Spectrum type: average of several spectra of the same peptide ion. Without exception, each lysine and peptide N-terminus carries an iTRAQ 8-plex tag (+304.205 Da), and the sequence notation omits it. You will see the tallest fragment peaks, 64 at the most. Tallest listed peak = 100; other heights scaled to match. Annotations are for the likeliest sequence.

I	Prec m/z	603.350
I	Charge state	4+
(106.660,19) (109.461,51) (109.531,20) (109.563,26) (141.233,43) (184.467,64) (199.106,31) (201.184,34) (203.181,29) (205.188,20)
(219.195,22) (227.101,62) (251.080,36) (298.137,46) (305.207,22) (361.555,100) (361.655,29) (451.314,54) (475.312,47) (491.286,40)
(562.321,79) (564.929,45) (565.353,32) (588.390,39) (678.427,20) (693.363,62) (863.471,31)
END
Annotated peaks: 451.314: y1, 565.353: y2, 678.427: y3, 491.286: b1, 562.321: b2, 693.363: b3, 863.471: b5, 298.137: int(PEA), 305.207: tag ion
Peptide: WAMLGAAGFIIPEALNK
How sure: 90%
Could also be: nothing close
Molecular formula: C99[13C]14H180N26[15N]2O27S
Cleavages seen: 7 of 16
Source protein: Chlorophyll a-b binding protein CP26, chloroplastic (LHCB5, Q9XF89)
Residues: 120-136
Residues the ladder does not order: L4-G5, A6-A14

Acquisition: Organism(s): Arabidopsis thaliana. Fragmentation by HCD.